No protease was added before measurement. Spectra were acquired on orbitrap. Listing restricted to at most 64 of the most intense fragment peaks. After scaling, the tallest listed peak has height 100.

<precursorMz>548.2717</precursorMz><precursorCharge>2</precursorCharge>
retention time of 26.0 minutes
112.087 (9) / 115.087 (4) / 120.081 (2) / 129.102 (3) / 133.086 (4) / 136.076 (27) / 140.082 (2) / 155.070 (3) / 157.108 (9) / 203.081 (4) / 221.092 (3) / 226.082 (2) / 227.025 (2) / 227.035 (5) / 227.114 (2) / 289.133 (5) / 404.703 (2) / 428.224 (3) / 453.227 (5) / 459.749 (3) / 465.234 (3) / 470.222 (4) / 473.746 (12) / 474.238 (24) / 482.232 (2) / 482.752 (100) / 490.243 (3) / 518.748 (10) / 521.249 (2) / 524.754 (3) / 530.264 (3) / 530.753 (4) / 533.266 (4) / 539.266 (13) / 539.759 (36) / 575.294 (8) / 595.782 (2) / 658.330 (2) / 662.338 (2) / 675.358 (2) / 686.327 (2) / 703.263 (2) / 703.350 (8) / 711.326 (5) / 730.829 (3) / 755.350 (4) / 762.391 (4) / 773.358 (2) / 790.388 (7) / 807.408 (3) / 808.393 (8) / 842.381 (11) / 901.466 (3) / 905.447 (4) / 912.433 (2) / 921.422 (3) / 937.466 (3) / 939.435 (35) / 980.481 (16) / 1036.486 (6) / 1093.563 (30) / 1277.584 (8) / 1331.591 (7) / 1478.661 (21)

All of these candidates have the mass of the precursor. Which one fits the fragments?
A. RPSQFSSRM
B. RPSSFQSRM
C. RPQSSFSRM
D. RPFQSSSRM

B, peptide RPSSFQSRM.

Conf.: near certain
Explained peaks:
imm R-17: 112.09
imm F: 120.08
y2-17: 289.13
b4: 428.22
b8-17^2+: 465.23
y8^2+: 470.22
b8^2+: 473.75
y4: 521.25
p-18^2+: 539.27
p-17^2+: 539.76
b5: 575.29
a6: 675.36
b6-17: 686.33
b6: 703.35
y6: 755.35
a7: 762.39
b7-17: 773.36
b7: 790.39
y7: 842.38
y8-18: 921.42
y8: 939.44